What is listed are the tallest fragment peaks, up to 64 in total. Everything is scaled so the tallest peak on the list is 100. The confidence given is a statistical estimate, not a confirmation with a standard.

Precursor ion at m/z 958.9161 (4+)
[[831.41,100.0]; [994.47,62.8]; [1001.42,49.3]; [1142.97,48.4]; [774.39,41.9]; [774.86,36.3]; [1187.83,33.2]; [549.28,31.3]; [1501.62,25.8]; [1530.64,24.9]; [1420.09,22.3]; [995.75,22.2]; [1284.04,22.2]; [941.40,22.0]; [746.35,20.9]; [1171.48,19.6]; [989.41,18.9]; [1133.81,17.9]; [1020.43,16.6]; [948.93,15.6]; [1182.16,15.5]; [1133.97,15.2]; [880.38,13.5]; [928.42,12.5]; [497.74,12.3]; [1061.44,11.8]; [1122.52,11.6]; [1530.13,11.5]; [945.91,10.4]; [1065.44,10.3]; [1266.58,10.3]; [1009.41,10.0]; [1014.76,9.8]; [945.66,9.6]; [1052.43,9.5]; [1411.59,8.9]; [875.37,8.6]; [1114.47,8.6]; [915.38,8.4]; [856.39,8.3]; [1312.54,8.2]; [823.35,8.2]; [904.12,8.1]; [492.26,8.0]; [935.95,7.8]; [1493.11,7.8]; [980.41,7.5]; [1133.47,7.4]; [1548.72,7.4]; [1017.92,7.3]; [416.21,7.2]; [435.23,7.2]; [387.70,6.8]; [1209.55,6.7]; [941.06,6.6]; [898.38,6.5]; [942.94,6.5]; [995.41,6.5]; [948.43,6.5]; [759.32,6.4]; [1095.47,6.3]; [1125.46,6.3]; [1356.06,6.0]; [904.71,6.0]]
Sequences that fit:
1. QPSGGQM(+15.99)HSGVGSYQQNSMGSYGPQGSQYGPQGGYPR (0.90)
Chemical formula: C160H234N50O57S2
Precursor mass error: -1.0 ppm
Share of listed intensity explained: 70%
Bonds covered: 17 of 36
Species: Mus musculus
Peak assignments:
[[831.41,100.0] y8+; [994.47,62.8] y9+; [1001.42,49.3] n/a; [1142.97,48.4] b22++; [774.39,41.9] y7+; [774.86,36.3] y15++; [1187.83,33.2] n/a; [549.28,31.3] y5+; [1501.62,25.8] b29++; [1530.64,24.9] b30++ M+1; [1420.09,22.3] b28++; [995.75,22.2] n/a; [1284.04,22.2] b25++; [941.40,22.0] n/a; [746.35,20.9] y14++; [1171.48,19.6] b23++; [989.41,18.9] b19++; [1133.81,17.9] n/a; [1020.43,16.6] n/a; [948.93,15.6] n/a; [1182.16,15.5] n/a; [1133.97,15.2] b22-H2O++; [880.38,13.5] b17++; [928.42,12.5] y18++; [497.74,12.3] y9++; [1061.44,11.8] b21++; [1122.52,11.6] y10+; [1530.13,11.5] b30++; [945.91,10.4] n/a; [1065.44,10.3] b11-NH3+; [1266.58,10.3] y12+; [1009.41,10.0] b20-NH3++; [1014.76,9.8] n/a; [945.66,9.6] n/a; [1052.43,9.5] b21-H2O++; [1411.59,8.9] b28-NH3++; [875.37,8.6] n/a; [1114.47,8.6] n/a; [915.38,8.4] b18-NH3++; [856.39,8.3] y16++; [1312.54,8.2] b26++; [823.35,8.2] b16++; [904.12,8.1] n/a; [492.26,8.0] y4+; [935.95,7.8] n/a; [1493.11,7.8] b29-NH3++; [980.41,7.5] b19-H2O++; [1133.47,7.4] n/a; [1548.72,7.4] y15+; [1017.92,7.3] b20++; [416.21,7.2] y8++; [435.23,7.2] y3+; [387.70,6.8] y7++; [1209.55,6.7] y11+; [941.06,6.6] n/a; [898.38,6.5] n/a; [942.94,6.5] n/a; [995.41,6.5] n/a; [948.43,6.5] n/a; [759.32,6.4] b15++; [1095.47,6.3] n/a; [1125.46,6.3] n/a; [1356.06,6.0] b27++; [904.71,6.0] n/a]

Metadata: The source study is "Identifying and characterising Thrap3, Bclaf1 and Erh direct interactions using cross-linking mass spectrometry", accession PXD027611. The sample was prepared from Mus musculus. The proteins had been digested by trypsin. Instrument and fragmentation method: Orbitrap Fusion Lumos, CID.